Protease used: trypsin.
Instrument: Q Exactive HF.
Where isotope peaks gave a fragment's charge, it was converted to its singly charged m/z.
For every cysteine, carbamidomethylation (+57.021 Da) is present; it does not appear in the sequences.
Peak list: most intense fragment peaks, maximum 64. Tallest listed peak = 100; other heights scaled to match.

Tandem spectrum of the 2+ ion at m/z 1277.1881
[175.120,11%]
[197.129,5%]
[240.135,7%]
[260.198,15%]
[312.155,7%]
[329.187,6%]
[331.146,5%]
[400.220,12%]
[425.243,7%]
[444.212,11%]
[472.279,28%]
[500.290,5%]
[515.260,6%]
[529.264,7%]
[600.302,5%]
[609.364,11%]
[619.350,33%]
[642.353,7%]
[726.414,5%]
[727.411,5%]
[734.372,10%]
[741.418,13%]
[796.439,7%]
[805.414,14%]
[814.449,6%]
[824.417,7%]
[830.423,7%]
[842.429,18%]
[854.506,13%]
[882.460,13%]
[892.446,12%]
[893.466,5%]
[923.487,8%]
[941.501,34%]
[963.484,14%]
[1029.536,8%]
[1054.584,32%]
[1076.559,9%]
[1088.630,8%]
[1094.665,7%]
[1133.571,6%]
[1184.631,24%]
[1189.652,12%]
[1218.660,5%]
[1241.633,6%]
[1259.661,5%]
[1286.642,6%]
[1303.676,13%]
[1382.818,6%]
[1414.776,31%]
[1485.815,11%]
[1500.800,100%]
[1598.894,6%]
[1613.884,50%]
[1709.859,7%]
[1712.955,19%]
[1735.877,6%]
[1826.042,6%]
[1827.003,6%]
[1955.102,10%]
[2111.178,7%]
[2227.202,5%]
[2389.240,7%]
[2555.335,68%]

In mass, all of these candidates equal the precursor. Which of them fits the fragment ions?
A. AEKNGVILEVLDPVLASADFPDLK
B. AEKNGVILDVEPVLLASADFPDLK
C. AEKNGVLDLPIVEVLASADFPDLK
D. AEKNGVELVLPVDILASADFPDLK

Selected: D, AEKNGVELVLPVDILASADFPDLK.

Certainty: very strong
Peaks accounted for: 1500.800 (y(14)), 1613.884 (y(15)), 619.350 (y(5)), 472.279 (y(4)), 1712.955 (y(16)), 260.198 (y(2)), 963.484 (y(9)), 805.414 (y(7)), 892.446 (y(8)), 1189.652 (y(11)), 609.364 (internal-PVDILA), 1955.102 (y(18)), 734.372 (y(6)), 1076.559 (y(10)), 923.487 (b(9)-NH3), 425.243 (internal-LPVD), 2111.178 (y(20)), 312.155 (b(3)-NH3), 824.417 (b(8)-NH3), 1826.042 (y(17)), 329.187 (b(3)), 197.129 (internal-PV)